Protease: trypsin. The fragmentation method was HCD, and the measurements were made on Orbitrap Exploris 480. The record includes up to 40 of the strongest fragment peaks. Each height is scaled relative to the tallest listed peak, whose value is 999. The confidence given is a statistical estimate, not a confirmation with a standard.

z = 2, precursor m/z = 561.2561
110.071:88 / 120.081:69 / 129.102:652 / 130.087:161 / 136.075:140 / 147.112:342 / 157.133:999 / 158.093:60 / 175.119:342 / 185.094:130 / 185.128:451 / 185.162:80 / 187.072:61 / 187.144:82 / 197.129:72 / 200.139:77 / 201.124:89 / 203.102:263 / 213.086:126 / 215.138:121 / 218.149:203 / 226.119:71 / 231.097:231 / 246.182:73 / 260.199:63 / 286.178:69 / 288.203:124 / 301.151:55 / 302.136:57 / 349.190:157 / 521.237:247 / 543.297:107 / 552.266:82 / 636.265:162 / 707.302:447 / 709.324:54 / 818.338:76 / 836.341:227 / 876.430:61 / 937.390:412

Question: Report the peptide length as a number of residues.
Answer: Its length is 11 residues.

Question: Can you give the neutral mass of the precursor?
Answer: M = (m/z − 1.00728) × 2 = 1120.498 Da.

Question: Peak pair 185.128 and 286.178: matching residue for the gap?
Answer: Gap of 101.050 observed, consistent with residue mass 101.048 for threonine (T).

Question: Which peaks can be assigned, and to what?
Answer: 147.112: y1; 218.149: y2; 349.190: y3; 521.237: y5; 636.265: y6; 707.302: y7; 836.341: y8; 937.390: y9; 185.128: b2; 286.178: b3; 129.102: y1-H2O; 130.087: y1-NH3; 200.139: y2-H2O; 201.124: y2-NH3; 818.338: y8-H2O; 157.133: a2; 187.072: int AD; 187.144: int LT-CO; 197.129: int LT-H2O; 203.102: int TE-CO; 213.086: int TE-H2O; 215.138: int LT; 231.097: int TE; 302.136: int TEA

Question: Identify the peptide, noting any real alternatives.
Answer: ALTEADGDMAK 90%

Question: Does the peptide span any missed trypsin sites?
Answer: Missed cleavages: none.